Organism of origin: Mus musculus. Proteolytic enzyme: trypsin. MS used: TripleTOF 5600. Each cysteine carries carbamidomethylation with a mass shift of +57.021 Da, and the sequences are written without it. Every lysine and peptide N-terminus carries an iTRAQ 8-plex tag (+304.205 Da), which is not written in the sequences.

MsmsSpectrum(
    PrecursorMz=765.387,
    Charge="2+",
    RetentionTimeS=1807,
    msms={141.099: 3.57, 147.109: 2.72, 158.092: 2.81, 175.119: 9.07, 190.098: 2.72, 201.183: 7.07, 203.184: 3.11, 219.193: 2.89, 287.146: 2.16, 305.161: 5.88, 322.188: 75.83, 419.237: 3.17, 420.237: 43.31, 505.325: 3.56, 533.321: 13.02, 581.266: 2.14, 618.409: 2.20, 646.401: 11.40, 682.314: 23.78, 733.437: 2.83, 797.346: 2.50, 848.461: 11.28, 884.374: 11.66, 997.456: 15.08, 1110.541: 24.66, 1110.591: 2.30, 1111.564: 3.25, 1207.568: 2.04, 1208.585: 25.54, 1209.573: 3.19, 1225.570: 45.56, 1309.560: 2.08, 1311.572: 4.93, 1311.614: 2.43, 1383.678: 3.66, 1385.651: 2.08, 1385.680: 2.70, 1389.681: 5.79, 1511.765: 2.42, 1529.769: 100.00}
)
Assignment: DIISDTSGDFR (confident)
Formula: C58[13C]7H104N17[15N]O24 | From protein: Annexin A2 (Anxa2, P07356) | Organism: Mus musculus | Precursor neutral mass: 1528.759 Da
Peak assignments: 175.12 = y1, 322.19 = y2, 581.27 = y5, 682.31 = y6, 797.35 = y7, 884.37 = y8, 997.46 = y9, 1110.54 = y10, 420.24 = b1, 533.32 = b2, 646.40 = b3, 733.44 = b4, 848.46 = b5, 1208.59 = b9, 158.09 = y1-NH3, 305.16 = y2-NH3, 505.33 = a2, 618.41 = a3, 1529.77 = precursor